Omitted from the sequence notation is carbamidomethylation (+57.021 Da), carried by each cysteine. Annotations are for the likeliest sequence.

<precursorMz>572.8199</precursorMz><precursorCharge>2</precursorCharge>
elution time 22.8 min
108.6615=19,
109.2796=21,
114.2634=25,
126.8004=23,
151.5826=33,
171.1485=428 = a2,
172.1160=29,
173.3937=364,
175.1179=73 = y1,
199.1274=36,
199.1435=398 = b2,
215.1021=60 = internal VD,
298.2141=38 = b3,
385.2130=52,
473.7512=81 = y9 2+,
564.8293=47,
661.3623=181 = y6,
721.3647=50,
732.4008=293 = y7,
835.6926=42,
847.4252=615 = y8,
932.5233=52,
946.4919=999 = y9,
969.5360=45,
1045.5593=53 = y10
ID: VVVDASNSVVR (0.99)
Modified residues: none | Calculated mass: 1143.6248 Da | Precursor mass error: +0.4 ppm | Cleavages seen: 6 of 10 | Source protein: 4-diphosphocytidyl-2-C-methyl-D-erythritol kinase (ispE, A0A0D8FXG5) | Organism: Ferrimicrobium acidiphilum | Residues whose order the peaks leave open: S6-V10

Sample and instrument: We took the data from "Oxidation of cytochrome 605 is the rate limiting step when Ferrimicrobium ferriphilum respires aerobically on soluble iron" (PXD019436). The sample derives from Ferrimicrobium acidiphilum DSM 19497. Sample conditions: run type: fraction series; strain: DSM 19497; material: cells; fraction: basic reverse phase fraction 07. For digestion, trypsin was used. Setup: Orbitrap Fusion, HCD.